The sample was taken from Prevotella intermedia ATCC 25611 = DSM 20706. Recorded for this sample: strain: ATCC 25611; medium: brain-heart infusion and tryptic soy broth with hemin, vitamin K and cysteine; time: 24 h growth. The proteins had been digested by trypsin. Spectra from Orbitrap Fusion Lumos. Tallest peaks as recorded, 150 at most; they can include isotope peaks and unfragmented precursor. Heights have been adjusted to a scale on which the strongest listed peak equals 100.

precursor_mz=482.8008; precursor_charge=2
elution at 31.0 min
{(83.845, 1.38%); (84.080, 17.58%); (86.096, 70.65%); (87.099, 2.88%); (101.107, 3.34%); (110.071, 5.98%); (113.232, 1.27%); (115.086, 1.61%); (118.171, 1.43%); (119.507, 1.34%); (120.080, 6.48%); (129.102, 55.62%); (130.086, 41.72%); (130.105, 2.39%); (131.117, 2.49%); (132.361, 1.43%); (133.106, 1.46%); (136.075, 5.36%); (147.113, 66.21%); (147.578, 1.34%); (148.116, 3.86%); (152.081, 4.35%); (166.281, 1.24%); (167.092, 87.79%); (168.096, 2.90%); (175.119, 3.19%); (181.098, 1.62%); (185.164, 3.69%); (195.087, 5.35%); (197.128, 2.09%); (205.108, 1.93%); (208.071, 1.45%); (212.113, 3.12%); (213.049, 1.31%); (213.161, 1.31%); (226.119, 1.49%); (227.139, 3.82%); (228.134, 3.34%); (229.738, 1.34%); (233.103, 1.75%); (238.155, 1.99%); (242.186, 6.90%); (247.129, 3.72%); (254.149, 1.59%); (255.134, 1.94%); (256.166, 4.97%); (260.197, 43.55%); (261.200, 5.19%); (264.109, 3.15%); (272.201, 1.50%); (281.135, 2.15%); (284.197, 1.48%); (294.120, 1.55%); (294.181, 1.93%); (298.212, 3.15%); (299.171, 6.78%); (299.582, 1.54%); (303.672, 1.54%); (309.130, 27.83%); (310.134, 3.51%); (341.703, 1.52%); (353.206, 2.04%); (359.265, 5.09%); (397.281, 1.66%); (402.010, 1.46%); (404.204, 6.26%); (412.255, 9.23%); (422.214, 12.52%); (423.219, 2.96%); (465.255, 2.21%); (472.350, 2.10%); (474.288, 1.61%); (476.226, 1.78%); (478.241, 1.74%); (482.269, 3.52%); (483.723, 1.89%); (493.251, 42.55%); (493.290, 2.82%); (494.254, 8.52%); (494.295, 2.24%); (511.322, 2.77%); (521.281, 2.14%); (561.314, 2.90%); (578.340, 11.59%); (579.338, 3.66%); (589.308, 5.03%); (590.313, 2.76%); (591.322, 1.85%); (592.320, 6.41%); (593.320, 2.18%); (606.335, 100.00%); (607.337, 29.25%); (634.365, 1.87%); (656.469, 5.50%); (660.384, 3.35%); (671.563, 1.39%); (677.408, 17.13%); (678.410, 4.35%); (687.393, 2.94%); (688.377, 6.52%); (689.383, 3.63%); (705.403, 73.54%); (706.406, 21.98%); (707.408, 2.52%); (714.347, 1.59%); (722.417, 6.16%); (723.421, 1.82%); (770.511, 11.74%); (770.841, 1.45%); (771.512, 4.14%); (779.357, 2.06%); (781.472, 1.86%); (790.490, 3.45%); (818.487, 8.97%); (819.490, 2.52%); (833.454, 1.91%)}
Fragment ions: 147.113 = y1; 260.197 = y2; 359.265 = y3; 472.350 = y4; 656.469 = y6; 770.511 = y7; 195.087 = b1; 309.130 = b2; 422.214 = b3; 493.251 = b4; 247.129 = b4++; 606.335 = b5; 303.672 = b5++; 705.403 = b6; 353.206 = b6++; 818.487 = b7; 129.102 = y1-H2O; 130.086 = y1-NH3; 242.186 = y2-H2O; 404.204 = b3-H2O; 476.226 = b4-NH3; 589.308 = b5-NH3; 687.393 = b6-H2O; 688.377 = b6-NH3; 167.092 = a1; 281.135 = a2; 465.255 = a4; 578.340 = a5; 677.408 = a6; 790.490 = a7; 474.288 = parent-NH3++; 185.164 = int LV-CO; 213.161 = int LV; 228.134 = int NL; 284.197 = int ALV; 298.212 = int LAL; 299.171 = int NLA; 397.281 = int LALV; 412.255 = int NLAL; 84.080 = immonium K-NH3; 86.096 = immonium L/I; 101.107 = immonium K; 110.071 = immonium H; 87.099 = immonium L/I 13C; 130.105 = y1-H2O 13C; 148.116 = y1 13C; 168.096 = a1 13C; 261.200 = y2 13C; 310.134 = b2 13C; 423.219 = b3 13C; 494.254 = b4 13C; 579.338 = a5 13C; 590.313 = b5-NH3 13C; 607.337 = b5 13C; 678.410 = a6 13C; 689.383 = b6-NH3 13C; 706.406 = b6 13C; 707.408 = b6 13C2; 771.512 = y7 13C; 819.490 = b7 13C
Assignment: (cam)-HNLALVLK
Confidence: 45%
Other candidates: H(cam)NLALVLK - 45%
The site of the modification is ambiguous.
Observed mass: 963.587 Da